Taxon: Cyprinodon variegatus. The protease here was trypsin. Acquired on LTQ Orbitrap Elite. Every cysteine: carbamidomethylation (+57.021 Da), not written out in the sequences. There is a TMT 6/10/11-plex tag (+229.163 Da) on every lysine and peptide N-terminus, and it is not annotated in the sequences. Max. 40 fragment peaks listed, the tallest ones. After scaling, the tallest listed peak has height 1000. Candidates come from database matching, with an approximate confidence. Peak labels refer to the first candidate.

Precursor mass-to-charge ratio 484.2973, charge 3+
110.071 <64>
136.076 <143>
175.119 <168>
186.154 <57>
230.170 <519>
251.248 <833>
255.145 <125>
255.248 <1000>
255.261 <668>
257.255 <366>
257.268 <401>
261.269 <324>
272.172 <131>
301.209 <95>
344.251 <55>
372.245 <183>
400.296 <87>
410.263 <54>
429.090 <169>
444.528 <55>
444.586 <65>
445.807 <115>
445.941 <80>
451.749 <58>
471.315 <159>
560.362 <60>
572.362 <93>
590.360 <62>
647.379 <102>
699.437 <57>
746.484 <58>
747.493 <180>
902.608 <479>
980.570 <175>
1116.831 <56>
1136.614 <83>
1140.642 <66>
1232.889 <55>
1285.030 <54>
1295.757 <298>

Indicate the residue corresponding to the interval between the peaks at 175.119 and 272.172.
The gap amounts to 97.053; the matching residue is proline (P) at residue mass 97.053.

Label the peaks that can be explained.
136.076 is imm(Y), 175.119 is y1, 230.170 is intact tag, 255.145 is y2-NH3, 272.172 is y2, 301.209 is b1, 344.251 is a2, 372.245 is b2, 471.315 is b3, 572.362 is b4, 590.360 is b7++, 699.437 is y4-NH3, 980.570 is y6

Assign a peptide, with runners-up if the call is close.
AAVTYSKPR
Confidence in the match: 0.99

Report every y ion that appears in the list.
y1, y2 and y6.

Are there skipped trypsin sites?
No missed cleavages.

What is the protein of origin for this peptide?
ATP synthase subunit g (A0A3Q2G031), residues 18 to 26; the same sequence is also encoded elsewhere (other genes: 1).

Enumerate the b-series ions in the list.
b1, b2, b3, b4 and b7.